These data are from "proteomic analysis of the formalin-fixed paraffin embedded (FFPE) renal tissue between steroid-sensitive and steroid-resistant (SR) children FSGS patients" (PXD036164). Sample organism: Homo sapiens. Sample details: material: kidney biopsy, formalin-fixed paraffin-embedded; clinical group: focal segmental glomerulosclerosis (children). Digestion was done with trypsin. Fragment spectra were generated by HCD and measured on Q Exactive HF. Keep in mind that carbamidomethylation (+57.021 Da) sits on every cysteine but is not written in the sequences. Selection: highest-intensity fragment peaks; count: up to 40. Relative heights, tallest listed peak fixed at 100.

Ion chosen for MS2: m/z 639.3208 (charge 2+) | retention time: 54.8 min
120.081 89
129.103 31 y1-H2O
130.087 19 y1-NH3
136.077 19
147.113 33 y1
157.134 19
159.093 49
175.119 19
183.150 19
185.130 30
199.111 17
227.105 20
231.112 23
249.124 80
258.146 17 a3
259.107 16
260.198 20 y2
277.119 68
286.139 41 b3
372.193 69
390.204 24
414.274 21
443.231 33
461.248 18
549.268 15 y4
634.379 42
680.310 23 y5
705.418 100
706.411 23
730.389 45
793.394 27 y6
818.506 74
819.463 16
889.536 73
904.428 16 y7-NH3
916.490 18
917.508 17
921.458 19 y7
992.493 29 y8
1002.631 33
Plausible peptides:
  DGLAQLMCELK [99%]
Modifications: only the fixed ones | Chemical formula: C53H92N14O18S2 | Theoretical neutral mass: 1276.6155 Da | Precursor error: +9.0 ppm | Explained intensity: 21% | Bond coverage: 7 of 10 | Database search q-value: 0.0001 | Source protein: Bifunctional epoxide hydrolase 2 (EPHX2, P34913) | Position in protein: 134-144 | Organism: Homo sapiens | Precursor neutral mass: 1276.627 Da | Stretches of unproven order: D1-L3, C8-E9
Likely co-fragmented peptide: EFLALASSSLLK, 2+, precursor 639.88. Ions: b2 (277.119), b3 (390.204), y6 (634.379), y7 (705.418), y9 (889.536)